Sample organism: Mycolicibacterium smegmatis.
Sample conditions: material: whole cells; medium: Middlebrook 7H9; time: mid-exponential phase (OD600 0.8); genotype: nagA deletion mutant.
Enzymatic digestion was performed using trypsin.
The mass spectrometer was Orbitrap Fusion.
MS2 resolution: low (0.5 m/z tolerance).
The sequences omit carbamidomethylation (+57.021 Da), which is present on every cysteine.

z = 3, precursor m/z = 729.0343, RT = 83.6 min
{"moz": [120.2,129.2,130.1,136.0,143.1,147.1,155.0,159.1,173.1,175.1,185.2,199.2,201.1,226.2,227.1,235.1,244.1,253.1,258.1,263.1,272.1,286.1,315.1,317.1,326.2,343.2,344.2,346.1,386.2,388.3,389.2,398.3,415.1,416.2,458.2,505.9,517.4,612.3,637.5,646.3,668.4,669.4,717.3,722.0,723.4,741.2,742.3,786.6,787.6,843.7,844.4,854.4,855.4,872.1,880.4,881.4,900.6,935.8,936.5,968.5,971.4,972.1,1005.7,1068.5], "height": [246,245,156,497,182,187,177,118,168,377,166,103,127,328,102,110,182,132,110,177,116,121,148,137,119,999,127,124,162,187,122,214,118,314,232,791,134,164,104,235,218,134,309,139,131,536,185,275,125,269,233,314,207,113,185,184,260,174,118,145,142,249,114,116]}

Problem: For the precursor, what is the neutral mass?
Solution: Result 2184.081 Da; calc: (m/z − 1.00728) × 3.

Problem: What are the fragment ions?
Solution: 175.1 = y1, 343.2 = y3, 458.2 = y4, 505.9 = y9^2, 722.0 = y13^2, 786.6 = y14^2, 900.6 = y16^2, 971.4 = y18^2, 173.1 = b2, 244.1 = b3, 315.1 = b4, 386.2 = b5, 155.0 = b2-18, 226.2 = b3-18, 723.4 = p-18^3, 120.2 = immonium F

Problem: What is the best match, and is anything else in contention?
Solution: ATAAALDEGLFDPLRADDPAR, secure, 99%